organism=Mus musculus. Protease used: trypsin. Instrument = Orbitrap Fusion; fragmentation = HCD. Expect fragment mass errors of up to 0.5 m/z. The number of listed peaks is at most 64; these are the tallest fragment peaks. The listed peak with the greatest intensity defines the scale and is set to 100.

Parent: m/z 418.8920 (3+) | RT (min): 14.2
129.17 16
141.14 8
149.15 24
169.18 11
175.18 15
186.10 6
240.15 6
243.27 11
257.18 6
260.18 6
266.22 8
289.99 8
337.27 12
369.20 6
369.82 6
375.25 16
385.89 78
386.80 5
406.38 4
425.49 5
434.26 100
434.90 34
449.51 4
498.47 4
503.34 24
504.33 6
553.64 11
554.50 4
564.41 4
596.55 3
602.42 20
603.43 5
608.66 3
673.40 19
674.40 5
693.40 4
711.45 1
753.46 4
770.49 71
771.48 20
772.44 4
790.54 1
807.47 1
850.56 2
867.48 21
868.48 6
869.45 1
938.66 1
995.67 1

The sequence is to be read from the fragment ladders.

Precursor m/z = 418.8920, charge = 3+, neutral mass = 1253.654 Da.

Starting from water plus a proton (19.018), the y series reads from the C-terminus:
y1 175.18: +156.16 = R
y3 375.25: +200.07 = possibly A + E, or C + P, or L/I + S, or T + V (order not shown)
y4 503.34: +128.09 = K/Q
y5 602.42: +99.08 = V
y6 673.40: +70.98 = A
y7 770.49: +97.09 = P
y8 867.48: +96.99 = P
y9 938.66: +71.18 = A
y10 995.67: +57.01 = G
Taking the last y ion from MH+ leaves 258.99 = possibly C + R, or K/Q + M (order not shown)

Putting the steps together: <gap 258.99>GAPPAV(K/Q)<gap 200.07>R. This is not a full sequence.

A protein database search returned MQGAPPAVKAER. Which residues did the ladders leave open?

258.99: MQ, 259.099 by calculation
200.07: AE, 200.080 by calculation
Calculated mass 1253.655 Da; observed 1253.654 Da.

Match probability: 0.99
Peak annotations: [(175.18, "y1"), (243.27, "b5^2 or y4-18^2"), (260.18, "b2"), (337.27, "y6^2"), (375.25, "y3"), (385.89, "y7^2"), (434.26, "y8^2"), (498.47, "y10^2"), (503.34, "y4"), (504.33, "y4 isotope"), (602.42, "y5"), (603.43, "y5 isotope"), (673.40, "y6"), (674.40, "y6 isotope"), (753.46, "y7-17"), (770.49, "y7"), (771.48, "y7 isotope"), (867.48, "y8"), (868.48, "y8 isotope"), (938.66, "y9"), (995.67, "y10")]